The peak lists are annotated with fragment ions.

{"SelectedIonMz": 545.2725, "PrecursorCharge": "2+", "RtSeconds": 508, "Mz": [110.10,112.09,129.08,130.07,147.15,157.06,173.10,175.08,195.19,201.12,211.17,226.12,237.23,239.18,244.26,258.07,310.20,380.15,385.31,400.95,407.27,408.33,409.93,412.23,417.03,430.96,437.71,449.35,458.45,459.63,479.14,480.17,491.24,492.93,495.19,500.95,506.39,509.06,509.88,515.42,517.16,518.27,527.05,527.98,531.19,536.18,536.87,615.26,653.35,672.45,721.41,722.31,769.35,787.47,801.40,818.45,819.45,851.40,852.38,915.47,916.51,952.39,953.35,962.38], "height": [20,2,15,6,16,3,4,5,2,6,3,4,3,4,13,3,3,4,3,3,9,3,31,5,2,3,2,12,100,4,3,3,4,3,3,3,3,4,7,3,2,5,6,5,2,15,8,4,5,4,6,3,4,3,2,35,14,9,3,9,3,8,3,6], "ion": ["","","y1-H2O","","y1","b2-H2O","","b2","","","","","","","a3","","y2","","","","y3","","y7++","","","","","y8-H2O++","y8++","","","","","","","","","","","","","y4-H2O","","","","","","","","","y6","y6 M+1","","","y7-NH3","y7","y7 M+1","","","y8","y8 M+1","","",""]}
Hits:
#1 ACPPGKEPYK | 99%
Modified residues: none
Chemical formula: C49H76N12O14S
Calculated mass: 1088.5325 Da
Error: -1.9 ppm
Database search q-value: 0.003
Precursor neutral mass: 1088.530 Da
Residues the ladder does not order: A1-C2, G5-E7

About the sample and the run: Material from Mus musculus was analysed. Sample details: material: pancreatic cancer cells; genotype: wild type (parental); extract: cell surface biotinylation enrichment. The proteins were cleaved with trypsin. These are HCD spectra acquired on Orbitrap Fusion Lumos. Fragments were measured at unit resolution, so match them within 0.5 m/z.